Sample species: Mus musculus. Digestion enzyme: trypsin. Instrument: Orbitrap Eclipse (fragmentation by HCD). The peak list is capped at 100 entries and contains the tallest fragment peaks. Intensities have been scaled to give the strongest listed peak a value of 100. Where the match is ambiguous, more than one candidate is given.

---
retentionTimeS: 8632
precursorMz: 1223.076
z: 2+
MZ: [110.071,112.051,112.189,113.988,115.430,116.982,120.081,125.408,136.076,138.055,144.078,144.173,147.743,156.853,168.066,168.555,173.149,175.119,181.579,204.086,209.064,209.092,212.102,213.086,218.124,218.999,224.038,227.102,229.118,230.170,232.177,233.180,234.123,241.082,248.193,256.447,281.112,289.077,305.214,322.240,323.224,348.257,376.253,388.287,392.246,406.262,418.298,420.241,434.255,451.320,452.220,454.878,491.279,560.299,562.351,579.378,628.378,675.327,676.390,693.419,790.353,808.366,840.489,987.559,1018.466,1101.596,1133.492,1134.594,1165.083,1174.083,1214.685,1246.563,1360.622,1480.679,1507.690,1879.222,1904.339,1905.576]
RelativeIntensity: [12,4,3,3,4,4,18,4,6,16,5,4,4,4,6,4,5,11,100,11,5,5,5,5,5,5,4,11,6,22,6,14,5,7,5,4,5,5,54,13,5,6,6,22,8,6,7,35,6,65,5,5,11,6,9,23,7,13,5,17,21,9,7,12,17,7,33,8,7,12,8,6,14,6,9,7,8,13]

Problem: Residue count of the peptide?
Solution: 15 residues in total.

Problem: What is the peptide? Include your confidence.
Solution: [+304.2071]-DAS[+79.9663]DDLDDLNFFNQK[+304.2071]
ID confidence: secure, 99%

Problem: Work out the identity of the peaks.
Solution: 120.08 is imm. F, 305.21 is intact tag, 392.25 is a1, 420.24 is b1, 451.32 is y1, 491.28 is b2, 560.30 is b3-H3PO4, 562.35 is y2-NH3, 579.38 is y2, 675.33 is b4-H3PO4, 676.39 is y3-NH3, 693.42 is y3, 790.35 is b5-H3PO4, 840.49 is y4, 987.56 is y5, 1018.47 is b7-H3PO4, 1101.60 is y6, 1133.49 is b8-H3PO4, 1174.08 is parent-H3PO4²⁺, 1214.69 is y7, 1360.62 is b10-H3PO4, 1507.69 is b11-H3PO4

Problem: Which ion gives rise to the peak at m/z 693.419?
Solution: m/z 693.419: y3, the last 3 residues (NQK), charge 1+.

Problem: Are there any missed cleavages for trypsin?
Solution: There are none.